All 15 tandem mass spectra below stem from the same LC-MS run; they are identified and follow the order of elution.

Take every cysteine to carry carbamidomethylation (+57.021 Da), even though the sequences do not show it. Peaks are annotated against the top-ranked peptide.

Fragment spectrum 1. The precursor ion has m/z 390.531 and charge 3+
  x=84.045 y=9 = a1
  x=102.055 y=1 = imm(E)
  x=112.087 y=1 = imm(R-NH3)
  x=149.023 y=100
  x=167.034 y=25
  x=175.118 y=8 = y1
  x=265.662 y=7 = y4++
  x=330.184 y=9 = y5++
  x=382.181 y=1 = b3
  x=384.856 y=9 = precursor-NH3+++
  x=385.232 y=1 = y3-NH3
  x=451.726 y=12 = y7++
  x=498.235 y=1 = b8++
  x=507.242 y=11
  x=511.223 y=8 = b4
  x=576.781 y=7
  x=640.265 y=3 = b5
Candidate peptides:
#1 (pyro)-QRNEEQARR (confidence 0.99)

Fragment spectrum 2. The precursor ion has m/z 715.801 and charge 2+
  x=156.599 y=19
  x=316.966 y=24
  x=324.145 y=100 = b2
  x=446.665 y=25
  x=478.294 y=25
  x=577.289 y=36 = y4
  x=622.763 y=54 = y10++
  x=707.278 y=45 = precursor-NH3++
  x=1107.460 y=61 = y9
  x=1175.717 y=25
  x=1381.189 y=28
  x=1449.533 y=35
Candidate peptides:
#1 WHDQDGDHQHR (confidence 0.90)

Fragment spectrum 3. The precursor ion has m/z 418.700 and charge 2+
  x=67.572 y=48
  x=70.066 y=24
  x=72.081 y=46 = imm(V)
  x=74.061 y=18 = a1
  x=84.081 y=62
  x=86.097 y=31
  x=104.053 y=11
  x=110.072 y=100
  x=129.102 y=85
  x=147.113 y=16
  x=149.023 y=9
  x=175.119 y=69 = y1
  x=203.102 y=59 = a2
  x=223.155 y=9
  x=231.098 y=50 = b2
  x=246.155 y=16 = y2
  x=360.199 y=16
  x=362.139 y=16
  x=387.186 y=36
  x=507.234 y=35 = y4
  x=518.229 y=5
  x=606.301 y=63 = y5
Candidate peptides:
#1 TEVTCAR (confidence 0.95)

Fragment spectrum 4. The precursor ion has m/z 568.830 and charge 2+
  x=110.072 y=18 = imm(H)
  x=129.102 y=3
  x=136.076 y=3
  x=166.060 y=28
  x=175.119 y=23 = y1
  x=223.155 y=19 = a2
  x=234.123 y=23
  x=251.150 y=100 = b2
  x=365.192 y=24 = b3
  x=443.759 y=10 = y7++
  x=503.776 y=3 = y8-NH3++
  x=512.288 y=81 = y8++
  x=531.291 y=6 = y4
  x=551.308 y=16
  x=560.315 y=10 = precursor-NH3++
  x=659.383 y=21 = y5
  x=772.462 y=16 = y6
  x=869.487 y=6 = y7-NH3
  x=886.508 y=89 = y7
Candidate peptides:
#1 LHNLKQVER (confidence 0.99)

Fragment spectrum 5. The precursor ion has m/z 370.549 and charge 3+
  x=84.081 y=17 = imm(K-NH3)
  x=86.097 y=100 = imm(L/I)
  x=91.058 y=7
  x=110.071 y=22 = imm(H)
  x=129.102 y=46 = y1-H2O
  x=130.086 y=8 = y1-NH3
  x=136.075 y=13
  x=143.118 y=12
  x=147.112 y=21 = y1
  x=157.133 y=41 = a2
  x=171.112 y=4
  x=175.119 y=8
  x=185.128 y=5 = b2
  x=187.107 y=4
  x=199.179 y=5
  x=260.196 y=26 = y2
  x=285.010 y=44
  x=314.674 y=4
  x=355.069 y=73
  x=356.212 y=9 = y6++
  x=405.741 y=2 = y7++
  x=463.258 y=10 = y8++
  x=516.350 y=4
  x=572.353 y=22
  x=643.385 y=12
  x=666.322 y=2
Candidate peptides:
#1 ALDVHAKDLK (confidence 0.99)

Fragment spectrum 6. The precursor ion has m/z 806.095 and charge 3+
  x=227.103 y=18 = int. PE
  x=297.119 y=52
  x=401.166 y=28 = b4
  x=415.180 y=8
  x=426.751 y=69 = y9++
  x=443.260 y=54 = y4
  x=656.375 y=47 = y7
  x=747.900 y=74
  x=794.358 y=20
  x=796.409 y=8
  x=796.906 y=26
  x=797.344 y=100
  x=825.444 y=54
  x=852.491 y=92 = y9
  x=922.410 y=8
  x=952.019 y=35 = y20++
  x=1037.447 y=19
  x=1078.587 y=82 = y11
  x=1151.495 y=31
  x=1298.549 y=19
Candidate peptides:
#1 AVDDLPASEKAVAAPEPVAAAPQAK (confidence 0.90)

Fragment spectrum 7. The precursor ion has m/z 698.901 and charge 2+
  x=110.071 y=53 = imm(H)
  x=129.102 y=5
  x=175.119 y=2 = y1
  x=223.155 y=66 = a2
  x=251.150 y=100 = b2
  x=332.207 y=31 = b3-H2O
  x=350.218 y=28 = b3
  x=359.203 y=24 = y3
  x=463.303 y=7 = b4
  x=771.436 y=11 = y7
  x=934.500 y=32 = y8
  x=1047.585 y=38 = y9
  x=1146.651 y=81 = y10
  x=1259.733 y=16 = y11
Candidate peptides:
#1 HLVIYALLDSPR (confidence 0.99)

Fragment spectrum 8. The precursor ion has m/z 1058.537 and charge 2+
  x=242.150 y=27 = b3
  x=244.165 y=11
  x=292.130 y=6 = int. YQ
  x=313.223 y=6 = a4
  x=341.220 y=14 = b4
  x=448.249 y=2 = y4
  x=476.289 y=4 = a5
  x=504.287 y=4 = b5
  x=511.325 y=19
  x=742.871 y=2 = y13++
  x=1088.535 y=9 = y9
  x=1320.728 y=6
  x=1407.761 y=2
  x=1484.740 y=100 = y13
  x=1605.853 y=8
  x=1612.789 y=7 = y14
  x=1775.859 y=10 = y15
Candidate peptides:
#1 AGLVYQPDAIQSYYVSVSR (confidence 0.90)

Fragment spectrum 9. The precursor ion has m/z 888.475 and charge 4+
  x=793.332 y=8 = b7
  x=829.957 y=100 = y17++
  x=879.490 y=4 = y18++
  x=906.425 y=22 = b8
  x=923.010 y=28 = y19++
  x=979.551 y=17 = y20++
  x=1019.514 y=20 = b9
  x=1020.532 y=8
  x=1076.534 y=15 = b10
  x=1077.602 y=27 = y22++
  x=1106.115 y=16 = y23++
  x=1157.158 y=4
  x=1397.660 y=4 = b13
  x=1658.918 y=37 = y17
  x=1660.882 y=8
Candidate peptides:
#1 KDSQGNYIIGYTGPVISVPAGGKVETSALLYAGPK (confidence 0.90)

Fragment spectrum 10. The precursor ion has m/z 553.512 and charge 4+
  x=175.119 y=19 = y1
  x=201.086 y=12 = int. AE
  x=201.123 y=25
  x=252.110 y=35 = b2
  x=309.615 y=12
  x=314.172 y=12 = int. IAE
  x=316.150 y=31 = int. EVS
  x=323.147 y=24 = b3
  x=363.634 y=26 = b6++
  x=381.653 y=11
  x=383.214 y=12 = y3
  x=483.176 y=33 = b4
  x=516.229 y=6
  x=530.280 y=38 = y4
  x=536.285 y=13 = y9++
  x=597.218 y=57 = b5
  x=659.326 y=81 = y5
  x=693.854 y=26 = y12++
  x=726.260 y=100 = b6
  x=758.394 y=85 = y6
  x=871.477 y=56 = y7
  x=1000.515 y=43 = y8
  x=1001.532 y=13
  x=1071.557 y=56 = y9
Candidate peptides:
#1 HNACNEVSDIAELVEFAHR (confidence 0.99)

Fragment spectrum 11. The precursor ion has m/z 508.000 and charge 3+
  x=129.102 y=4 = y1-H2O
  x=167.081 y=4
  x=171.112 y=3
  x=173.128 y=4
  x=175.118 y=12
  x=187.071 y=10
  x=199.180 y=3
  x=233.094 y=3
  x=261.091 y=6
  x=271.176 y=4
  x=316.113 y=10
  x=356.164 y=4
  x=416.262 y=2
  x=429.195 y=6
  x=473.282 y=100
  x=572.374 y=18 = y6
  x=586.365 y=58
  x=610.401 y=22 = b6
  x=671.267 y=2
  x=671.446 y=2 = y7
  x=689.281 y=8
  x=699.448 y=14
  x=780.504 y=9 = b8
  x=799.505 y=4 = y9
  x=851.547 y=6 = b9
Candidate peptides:
#1 RLGILGLGAVGLAIAK (confidence 0.90)

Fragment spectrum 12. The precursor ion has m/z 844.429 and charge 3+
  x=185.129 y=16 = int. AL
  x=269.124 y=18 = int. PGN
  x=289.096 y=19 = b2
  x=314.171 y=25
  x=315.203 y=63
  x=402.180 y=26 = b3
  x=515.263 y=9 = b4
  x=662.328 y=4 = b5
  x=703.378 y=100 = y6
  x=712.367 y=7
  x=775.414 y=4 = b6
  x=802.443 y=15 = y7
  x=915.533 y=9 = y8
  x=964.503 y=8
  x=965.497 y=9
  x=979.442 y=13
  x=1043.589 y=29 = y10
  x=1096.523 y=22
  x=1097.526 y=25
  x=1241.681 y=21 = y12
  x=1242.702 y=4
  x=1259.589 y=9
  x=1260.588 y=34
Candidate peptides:
#1 CQILFLCSPGNPTGALVPMNTLK (confidence 0.90)

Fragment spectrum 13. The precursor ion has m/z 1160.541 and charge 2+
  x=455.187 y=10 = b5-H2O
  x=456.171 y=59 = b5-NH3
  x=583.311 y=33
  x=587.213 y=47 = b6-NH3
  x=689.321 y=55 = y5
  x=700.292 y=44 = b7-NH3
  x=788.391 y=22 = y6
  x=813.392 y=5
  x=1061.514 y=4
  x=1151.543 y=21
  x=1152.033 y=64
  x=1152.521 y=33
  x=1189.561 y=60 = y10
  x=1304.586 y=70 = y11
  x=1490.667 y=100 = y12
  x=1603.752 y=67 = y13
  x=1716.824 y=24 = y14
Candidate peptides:
#1 QTGADMLLWDGACIVHEEFK (confidence 0.90)

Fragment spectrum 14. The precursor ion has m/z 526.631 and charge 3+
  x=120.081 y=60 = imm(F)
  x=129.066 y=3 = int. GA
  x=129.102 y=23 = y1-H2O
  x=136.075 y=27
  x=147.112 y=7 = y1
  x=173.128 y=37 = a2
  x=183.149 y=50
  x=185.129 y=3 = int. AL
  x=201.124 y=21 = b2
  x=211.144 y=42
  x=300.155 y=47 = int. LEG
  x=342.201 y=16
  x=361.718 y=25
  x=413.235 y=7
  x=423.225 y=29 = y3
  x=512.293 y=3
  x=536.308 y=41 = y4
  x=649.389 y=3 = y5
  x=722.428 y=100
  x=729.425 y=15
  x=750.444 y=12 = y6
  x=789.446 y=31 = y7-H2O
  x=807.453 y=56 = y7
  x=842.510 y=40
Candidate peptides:
#1 ISSLEGALGTLLFEK (confidence 0.99)

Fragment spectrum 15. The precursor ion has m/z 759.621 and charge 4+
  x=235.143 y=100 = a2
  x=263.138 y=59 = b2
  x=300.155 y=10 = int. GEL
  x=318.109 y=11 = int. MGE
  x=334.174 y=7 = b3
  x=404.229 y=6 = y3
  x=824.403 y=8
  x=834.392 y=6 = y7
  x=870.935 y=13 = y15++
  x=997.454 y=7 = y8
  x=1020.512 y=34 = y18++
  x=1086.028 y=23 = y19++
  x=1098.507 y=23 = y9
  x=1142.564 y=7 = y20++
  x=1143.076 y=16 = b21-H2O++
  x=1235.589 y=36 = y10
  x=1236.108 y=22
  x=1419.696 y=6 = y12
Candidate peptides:
#1 VYATMGELMGEIHALAIHTYTAEEWAK (confidence 0.90)

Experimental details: The analysed material came from Pseudomonas putida KT2440. Recorded for this sample: strain: PaW85 (KT2440 isogenic); material: whole cells; genotype: rluA deletion; medium: M9 glucose + casamino acids; time: mid-log phase. Protein cleavage by trypsin. Mass spectrometer: LTQ Orbitrap XL.